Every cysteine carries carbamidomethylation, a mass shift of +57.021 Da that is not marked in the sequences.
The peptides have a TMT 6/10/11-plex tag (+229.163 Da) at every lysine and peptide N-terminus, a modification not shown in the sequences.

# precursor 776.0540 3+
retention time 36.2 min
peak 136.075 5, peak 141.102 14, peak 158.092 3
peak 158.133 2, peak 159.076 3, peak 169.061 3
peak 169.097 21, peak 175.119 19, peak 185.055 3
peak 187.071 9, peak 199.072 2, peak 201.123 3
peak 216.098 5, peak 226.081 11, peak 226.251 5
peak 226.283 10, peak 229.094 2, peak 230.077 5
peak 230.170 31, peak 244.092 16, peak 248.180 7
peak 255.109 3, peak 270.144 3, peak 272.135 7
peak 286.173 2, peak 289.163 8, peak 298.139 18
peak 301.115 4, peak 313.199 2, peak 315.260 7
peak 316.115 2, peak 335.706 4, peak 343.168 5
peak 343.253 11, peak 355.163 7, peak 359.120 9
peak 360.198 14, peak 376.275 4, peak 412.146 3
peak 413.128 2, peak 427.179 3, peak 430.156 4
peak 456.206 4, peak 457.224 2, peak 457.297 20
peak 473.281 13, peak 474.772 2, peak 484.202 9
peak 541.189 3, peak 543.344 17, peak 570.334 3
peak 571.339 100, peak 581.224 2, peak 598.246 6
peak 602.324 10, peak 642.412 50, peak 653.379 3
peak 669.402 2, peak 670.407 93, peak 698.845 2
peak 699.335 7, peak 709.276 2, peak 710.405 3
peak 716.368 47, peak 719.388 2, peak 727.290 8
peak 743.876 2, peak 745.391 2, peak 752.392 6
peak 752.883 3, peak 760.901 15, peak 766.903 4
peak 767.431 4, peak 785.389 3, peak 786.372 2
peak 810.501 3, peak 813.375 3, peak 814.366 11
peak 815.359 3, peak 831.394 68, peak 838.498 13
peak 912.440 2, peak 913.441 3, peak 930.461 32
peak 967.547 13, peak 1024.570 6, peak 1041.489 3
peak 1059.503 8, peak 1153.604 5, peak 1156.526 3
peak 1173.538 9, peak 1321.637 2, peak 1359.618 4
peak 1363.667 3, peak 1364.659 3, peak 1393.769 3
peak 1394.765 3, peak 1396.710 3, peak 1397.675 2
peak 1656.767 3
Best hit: INNVPAEGENEVN(deam)NELANR (prob. 99%)
Elemental formula: C93[13C]4H157N28[15N]O37 | Calculated mass: 2325.1400 Da | Share of listed intensity explained: 84% | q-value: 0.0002 | Protein: CYFIP-related Rac1 interactor B (CYRIB, Q9NUQ9) | Organism: Homo sapiens | Observed mass: 2325.140 Da | Residues the ladder does not order: P5-A6
Interpreted peaks:
y1: 175.12
y2: 289.16
y3: 360.20
y4: 473.28
y5: 602.32
y6: 716.37
y7: 831.39
y8: 930.46
y9: 1059.50
y10: 1173.54
y12: 1359.62
y15: 1656.77
b1: 343.25
b2: 457.30
b3: 571.34
b4: 670.41
b6: 838.50
b7: 967.55
b8: 1024.57
b9: 1153.60
b11: 1396.71
y1-NH3: 158.09
y2-NH3: 272.14
y3-NH3: 343.17
y6-NH3: 699.34
y7-H2O: 813.38
y7-NH3: 814.37
y8-H2O: 912.44
y8-NH3: 913.44
y8-NH3^2: 457.22
y9-H2O: 1041.49
y10-NH3: 1156.53
b4-NH3: 653.38
a1: 315.26
a3: 543.34
a4: 642.41
a6: 810.50
internal PA-CO: 141.10
internal EG-CO: 159.08
internal EG-H2O: 169.06
internal PA: 169.10
internal EG: 187.07
internal EN-CO: 216.10
internal EN-H2O: 226.08
internal NN: 229.09
internal N(deam)N: 230.08
internal EN: 244.09
internal PAE: 298.14
internal GEN: 301.12
internal EGE: 316.12
internal PAEG: 355.16
internal N(deam)NE: 359.12
internal EGEN: 430.16
internal PAEGE: 484.20
internal PAEGEN: 598.25
whole tag: 230.17

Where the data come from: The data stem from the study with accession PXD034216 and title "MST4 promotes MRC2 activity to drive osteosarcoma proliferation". Organism(s): Homo sapiens. The digesting enzyme was trypsin. Which instrument and fragmentation? Orbitrap Fusion and HCD.